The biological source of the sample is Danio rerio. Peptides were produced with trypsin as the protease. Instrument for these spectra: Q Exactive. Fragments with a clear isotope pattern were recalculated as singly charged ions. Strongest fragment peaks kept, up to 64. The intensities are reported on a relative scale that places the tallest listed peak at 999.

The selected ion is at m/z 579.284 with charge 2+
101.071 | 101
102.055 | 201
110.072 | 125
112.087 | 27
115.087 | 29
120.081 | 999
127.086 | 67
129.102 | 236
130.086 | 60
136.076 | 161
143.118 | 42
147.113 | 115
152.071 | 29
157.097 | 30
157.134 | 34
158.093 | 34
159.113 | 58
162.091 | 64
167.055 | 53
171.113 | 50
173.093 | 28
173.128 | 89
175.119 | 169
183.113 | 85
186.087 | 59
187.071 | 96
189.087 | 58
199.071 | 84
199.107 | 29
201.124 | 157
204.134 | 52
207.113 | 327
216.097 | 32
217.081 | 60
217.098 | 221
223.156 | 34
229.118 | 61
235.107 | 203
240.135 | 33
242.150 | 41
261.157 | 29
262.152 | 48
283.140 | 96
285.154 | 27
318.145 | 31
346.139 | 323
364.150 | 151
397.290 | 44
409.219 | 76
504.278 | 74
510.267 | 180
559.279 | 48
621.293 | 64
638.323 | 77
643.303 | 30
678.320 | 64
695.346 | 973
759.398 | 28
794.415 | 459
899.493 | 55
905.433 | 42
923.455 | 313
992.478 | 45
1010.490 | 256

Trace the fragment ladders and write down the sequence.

With m/z 579.284 and charge 2+, the precursor has a neutral mass of 1156.553 Da.

Beginning at water plus a proton (19.018), read the y ions from the C-terminus:
y1 175.119: +156.101 = R
y3 409.219: +234.100 = maybe A + Y, or F + S, or H + P; order not shown
y4 510.267: +101.048 = T
y5 638.323: +128.056 = Q
y6 695.346: +57.023 = G
y7 794.415: +99.069 = V
y8 923.455: +129.040 = E
y9 1010.490: +87.035 = S
MH+ - last y ion: 147.07 = F

b series, reading in from the N-terminus, initial value a proton (1.007):
b2 235.107: +234.100 = maybe A + Y, or F + S, or H + P; order not shown
b3 364.150: +129.043 = E

What the steps support is FSEVGQT{234.100}R; they leave the rest open.

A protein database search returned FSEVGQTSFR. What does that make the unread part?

- SF: calculated 234.100, observed 234.100
The peptide's calculated mass is 1156.551 Da.

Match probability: 0.99
What each peak is: {"175.119": "y1", "409.219": "y3", "510.267": "y4", "638.323": "y5", "695.346": "y6", "794.415": "y7", "923.455": "y8", "1010.490": "y9", "235.107": "b2", "364.150": "b3", "158.093": "y1-NH3", "621.293": "y5-NH3", "678.320": "y6-NH3", "992.478": "y9-H2O", "217.098": "b2-H2O", "346.139": "b3-H2O", "207.113": "a2", "129.102": "internal-VG-CO", "157.097": "internal-VG", "186.087": "internal-GQ", "189.087": "internal-TS", "199.071": "internal-SE-H2O", "201.124": "internal-EV-CO", "217.081": "internal-SE", "229.118": "internal-EV", "285.154": "internal-VGQ", "101.071": "Imm-Q", "102.055": "Imm-E", "112.087": "Imm-R-NH3", "120.081": "Imm-F"}